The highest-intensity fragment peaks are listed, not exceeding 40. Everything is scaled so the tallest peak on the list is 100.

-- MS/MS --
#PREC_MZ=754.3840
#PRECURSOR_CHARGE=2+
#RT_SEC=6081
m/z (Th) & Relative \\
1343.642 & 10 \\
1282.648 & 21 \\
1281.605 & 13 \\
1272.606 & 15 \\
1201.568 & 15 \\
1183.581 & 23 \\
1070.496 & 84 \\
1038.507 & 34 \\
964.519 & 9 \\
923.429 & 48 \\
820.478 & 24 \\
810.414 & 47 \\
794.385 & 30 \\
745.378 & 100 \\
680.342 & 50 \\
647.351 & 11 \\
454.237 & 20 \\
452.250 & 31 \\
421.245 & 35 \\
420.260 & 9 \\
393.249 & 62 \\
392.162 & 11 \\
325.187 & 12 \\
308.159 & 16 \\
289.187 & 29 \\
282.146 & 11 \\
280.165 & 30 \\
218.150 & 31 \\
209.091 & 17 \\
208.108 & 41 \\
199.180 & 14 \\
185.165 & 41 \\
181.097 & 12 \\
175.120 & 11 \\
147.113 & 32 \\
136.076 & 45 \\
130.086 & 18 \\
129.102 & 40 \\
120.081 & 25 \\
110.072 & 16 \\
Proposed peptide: QPVIFENPMYAAK [secure]
Modifications: none; Theoretical neutral mass: 1506.7541 Da; Cleavages seen: 10 of 12; Measured neutral mass: 1506.753 Da; Order not fixed by the main ion series: Q1-P2, P8-M9
Peak annotations: 120.081 [F immonium], 129.102 [y_1-H2O], 130.086 [y_1-NH3], 136.076 [Y immonium], 147.113 [y_1], 208.108 [b_2-H2O], 209.091 [b_2-NH3], 218.150 [y_2], 289.187 [y_3], 308.159 [b_3-NH3], 325.187 [b_3], 392.162 [internal PMY], 420.260 [b_4-H2O], 421.245 [b_4-NH3], 452.250 [y_4], 680.342 [y_6], 745.378 [precursor-H2O++], 794.385 [y_7], 810.414 [b_7-H2O], 923.429 [y_8], 1038.507 [b_9-H2O], 1070.496 [y_9], 1183.581 [y_10], 1201.568 [b_10-H2O], 1272.606 [b_11-H2O], 1282.648 [y_11], 1343.642 [b_12-H2O]

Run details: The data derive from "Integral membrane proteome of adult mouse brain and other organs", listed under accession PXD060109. Derived from Mus musculus. Recorded for this sample: genotype: wild type; material: kidney; extract: integral membrane fraction (carbonate-extracted); time: adult. Protease used: trypsin.